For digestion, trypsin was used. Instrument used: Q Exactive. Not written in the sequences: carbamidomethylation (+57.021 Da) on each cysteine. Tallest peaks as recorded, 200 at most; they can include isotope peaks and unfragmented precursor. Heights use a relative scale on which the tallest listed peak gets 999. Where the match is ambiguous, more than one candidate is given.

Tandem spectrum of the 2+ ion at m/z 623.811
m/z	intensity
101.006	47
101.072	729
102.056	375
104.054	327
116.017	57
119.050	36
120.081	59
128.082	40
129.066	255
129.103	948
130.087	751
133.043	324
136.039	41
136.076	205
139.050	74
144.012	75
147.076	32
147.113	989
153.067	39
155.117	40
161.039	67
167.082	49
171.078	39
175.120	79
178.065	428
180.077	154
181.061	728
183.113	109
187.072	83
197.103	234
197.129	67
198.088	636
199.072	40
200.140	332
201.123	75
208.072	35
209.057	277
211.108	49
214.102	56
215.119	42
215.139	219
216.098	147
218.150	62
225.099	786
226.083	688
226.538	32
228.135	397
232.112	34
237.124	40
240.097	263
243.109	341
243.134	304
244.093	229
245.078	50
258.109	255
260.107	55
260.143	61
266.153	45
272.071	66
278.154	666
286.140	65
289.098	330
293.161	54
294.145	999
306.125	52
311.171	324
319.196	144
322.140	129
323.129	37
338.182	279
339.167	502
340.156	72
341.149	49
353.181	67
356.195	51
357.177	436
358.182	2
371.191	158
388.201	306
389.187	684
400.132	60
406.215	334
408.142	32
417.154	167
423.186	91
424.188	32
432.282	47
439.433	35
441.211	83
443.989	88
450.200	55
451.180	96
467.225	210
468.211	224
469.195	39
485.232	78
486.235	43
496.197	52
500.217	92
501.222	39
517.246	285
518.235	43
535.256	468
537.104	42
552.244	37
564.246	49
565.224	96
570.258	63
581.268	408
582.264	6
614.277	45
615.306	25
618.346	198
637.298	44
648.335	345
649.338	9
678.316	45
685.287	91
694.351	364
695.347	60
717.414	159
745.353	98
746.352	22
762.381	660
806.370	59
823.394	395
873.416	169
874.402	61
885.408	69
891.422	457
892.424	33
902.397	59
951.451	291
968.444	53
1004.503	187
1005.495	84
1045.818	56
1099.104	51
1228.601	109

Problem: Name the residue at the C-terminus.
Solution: Lysine, symbol K.

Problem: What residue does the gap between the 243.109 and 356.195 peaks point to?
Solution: The gap amounts to 113.086; the matching residue is leucine or isoleucine (L/I) at residue mass 113.084.

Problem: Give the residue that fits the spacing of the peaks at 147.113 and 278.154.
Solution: The match is methionine (M): gap 131.041, residue mass 131.040.

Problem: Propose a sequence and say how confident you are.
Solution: QNLENLEQMK (very high)

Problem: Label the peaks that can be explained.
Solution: a1+ = 101.07; imm E = 102.06; imm M = 104.05; y1-H2O+ = 129.10; y1-NH3+ = 130.09; y1+ = 147.11; internal-NL-CO = 200.14; internal-LE-CO = 215.14; internal-EN-CO = 216.10; b2-H2O+ = 225.10; b2-NH3+ = 226.08; internal-NL = 228.14; internal-QM-CO = 232.11; internal-EQ-H2O = 240.10; b2+ = 243.11; internal-LE = 243.13; internal-EN = 244.09; internal-EQ = 258.11; internal-QM = 260.11; y2-H2O+ = 260.14; y2+ = 278.15; b3-H2O+ = 338.18; b3-NH3+ = 339.17; internal-LEQ-H2O = 353.18; b3+ = 356.20; internal-NLE = 357.18; internal-NLE isotope = 358.18; internal-LEQ = 371.19; y3-H2O+ = 388.20; y3-NH3+ = 389.19; y3+ = 406.22; b4-H2O+ = 467.23; b4-NH3+ = 468.21; b4+ = 485.23; b4+ isotope = 486.24; y4-H2O+ = 517.25; y4-NH3+ = 518.24; y4+ = 535.26; b5-H2O+ = 581.27; precursor-NH3++ = 615.31; y5+ = 648.34; y5+ isotope = 649.34; b6-H2O+ = 694.35; y6-NH3+ = 745.35; y6-NH3+ isotope = 746.35; y6+ = 762.38; b7-H2O+ = 823.39; y7-H2O+ = 873.42; y7-NH3+ = 874.40; y7+ = 891.42; y7+ isotope = 892.42; b8-H2O+ = 951.45; y8+ = 1004.50